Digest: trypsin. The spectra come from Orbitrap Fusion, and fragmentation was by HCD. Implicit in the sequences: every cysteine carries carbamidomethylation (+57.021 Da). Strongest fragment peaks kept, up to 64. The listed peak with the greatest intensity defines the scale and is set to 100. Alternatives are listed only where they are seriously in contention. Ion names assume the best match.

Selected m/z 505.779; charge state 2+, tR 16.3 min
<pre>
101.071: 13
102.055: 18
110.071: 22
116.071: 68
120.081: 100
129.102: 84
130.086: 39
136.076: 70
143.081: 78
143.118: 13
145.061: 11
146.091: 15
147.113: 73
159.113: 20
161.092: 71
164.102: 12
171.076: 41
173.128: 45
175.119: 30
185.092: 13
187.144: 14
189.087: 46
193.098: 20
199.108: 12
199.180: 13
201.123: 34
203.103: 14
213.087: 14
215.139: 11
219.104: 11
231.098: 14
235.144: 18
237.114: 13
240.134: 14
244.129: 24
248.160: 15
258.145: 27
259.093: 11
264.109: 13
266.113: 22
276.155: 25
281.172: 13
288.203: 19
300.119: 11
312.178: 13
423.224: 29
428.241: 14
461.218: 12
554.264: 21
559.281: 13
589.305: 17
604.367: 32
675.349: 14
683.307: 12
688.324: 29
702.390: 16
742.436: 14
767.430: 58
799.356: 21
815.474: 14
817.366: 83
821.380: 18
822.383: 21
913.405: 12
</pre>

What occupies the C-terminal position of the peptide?
Lysine, K.

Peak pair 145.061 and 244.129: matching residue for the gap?
The residue mass of valine (V) is 99.068, which matches the gap of 99.068.

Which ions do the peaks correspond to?
129.102 (y1-H2O) | 130.086 (y1-NH3) | 136.076 (Y immonium) | 145.061 (b2) | 147.113 (y1) | 244.129 (b3) | 248.160 (y2) | 604.367 (y6) | 767.430 (y7)

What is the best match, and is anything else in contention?
1) SGVYVASVTK (0.98)

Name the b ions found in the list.
b2 and b3.

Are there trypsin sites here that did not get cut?
No.

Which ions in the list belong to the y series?
y1, y2, y6 and y7.